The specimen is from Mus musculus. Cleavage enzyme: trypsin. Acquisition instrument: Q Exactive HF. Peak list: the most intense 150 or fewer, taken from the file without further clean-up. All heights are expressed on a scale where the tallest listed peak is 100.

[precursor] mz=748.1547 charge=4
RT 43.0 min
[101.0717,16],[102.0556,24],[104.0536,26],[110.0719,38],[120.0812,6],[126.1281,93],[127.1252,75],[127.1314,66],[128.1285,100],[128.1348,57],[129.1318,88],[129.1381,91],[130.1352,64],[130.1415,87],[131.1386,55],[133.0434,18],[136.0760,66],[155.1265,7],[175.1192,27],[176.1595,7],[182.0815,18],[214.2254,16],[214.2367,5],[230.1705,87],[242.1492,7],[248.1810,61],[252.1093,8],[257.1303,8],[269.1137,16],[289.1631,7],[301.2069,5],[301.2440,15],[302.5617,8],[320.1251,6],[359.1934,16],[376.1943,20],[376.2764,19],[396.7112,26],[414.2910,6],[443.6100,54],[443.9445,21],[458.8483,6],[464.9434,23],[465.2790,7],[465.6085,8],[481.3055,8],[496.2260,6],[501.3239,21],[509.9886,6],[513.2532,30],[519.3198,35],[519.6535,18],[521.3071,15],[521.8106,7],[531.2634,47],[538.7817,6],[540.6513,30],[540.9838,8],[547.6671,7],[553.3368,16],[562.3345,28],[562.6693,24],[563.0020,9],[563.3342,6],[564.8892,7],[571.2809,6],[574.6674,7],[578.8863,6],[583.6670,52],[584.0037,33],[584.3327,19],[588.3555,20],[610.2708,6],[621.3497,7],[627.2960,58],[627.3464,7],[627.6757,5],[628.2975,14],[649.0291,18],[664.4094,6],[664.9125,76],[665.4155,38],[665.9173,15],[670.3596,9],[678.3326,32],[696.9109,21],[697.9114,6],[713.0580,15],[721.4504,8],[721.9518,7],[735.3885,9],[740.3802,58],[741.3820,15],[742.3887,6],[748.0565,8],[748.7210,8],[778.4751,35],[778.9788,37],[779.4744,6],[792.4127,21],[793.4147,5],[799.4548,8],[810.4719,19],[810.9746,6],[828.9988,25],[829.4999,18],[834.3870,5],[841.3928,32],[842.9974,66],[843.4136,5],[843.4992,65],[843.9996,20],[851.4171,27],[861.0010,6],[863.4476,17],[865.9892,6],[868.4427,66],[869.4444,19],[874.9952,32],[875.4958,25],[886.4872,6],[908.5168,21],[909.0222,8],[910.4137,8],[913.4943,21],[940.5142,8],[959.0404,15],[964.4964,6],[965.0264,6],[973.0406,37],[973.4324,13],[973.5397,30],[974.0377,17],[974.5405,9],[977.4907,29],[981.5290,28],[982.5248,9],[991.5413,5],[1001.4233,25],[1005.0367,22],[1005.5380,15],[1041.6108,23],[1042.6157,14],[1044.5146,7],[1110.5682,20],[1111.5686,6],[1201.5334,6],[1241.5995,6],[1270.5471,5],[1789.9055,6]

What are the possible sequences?
(+229.16)-K(+229.16)K(+229.16)M(+15.99)EGDLNEMEIQLNHSNR
Posterior probability: 0.99

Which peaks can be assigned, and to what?
y1	175.1192
y2	289.1631
y3	376.1943
y4	513.2532
y4 2+	257.1303
y5	627.2960
y6	740.3802
y7	868.4427
y8	981.5290
y9	1110.5682
y10	1241.5995
b6 2+	696.9109
b6 3+	464.9434
b8 2+	810.4719
b8 3+	540.6513
b9 2+	874.9952
b9 3+	583.6670
b10 2+	940.5142
b10 3+	627.3464
b11 2+	1005.0367
b11 3+	670.3596
y4-NH3	496.2260
y5-NH3	610.2708
y7-NH3	851.4171
y8-NH3	964.4964
b9-H2O 2+	865.9892
imm. Q	101.0717
imm. E	102.0556
imm. M	104.0536
imm. H	110.0719
cleaved tag	230.1705
tag reporter	126.1281
tag reporter	127.1252
tag reporter	127.1314
tag reporter	128.1285
tag reporter	128.1348
tag reporter	129.1318
tag reporter	129.1381
tag reporter	130.1352
tag reporter	130.1415
tag reporter	131.1386
b6 3+ M+1	465.2790
b8 3+ M+1	540.9838
b9 3+ M+1	584.0037
b9 3+ M+2	584.3327
b10 3+ M+1	627.6757
y5 M+1	628.2975
y6 M+1	741.3820
y6 M+2	742.3887
b8 2+ M+1	810.9746
y7 M+1	869.4444
b9 2+ M+1	875.4958
y8 M+1	982.5248
b11 2+ M+1	1005.5380
y9 M+1	1111.5686

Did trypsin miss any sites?
2, after K1 and K2.

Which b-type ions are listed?
b6, b8, b9, b10 and b11.